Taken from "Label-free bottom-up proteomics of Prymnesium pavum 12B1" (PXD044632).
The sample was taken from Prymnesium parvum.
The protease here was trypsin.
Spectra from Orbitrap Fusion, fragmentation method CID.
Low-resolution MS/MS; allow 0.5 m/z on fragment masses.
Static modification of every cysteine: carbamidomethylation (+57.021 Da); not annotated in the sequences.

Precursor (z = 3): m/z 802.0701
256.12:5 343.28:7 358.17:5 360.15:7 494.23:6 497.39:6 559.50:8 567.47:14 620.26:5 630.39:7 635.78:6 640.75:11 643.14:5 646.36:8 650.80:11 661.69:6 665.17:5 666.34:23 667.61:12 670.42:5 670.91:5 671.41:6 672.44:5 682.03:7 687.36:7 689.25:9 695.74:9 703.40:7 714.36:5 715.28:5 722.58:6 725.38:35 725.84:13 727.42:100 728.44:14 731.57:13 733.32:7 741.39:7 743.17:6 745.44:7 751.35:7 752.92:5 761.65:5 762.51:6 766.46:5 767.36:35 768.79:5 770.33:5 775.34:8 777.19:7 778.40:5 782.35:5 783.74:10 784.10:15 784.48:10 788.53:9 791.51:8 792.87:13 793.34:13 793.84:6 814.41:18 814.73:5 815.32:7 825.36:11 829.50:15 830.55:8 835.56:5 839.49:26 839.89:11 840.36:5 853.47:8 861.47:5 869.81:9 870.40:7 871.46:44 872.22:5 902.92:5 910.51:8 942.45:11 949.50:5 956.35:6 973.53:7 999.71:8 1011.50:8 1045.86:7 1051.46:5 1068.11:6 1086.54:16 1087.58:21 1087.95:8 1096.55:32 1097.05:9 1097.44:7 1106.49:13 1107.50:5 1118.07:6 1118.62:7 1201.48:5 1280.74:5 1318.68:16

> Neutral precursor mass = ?
A neutral mass of 2403.188 Da follows from (m/z − 1.00728) × 3.

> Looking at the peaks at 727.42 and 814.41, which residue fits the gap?
Between the peaks lies a gap of 86.99, matching serine (S), for which the residue mass is 87.03.

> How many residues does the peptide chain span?
The peptide is 24 residues long.

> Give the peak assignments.
mz,ion
567.47,b6
630.39,y6
650.80,b12-H2O++
666.34,b7
703.40,b13++
727.42,y7
728.44,y7 13C
767.36,b15++
788.53,y16++
814.41,y8
829.50,b8
839.49,b17++
853.47,y9-H2O
869.81,y17++
871.46,y9
910.51,y18-H2O++
942.45,y10
1086.54,y12
1087.58,y22-H2O++
1096.55,y22++
1118.62,b10
1318.68,b12

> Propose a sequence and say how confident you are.
VLPSGLVYCETVSGAGSPPGLESK
Probability correct: 99%

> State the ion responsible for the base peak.
At m/z 727.42 the ion is y7, which denotes the last 7 residues (PPGLESK), charge 1+.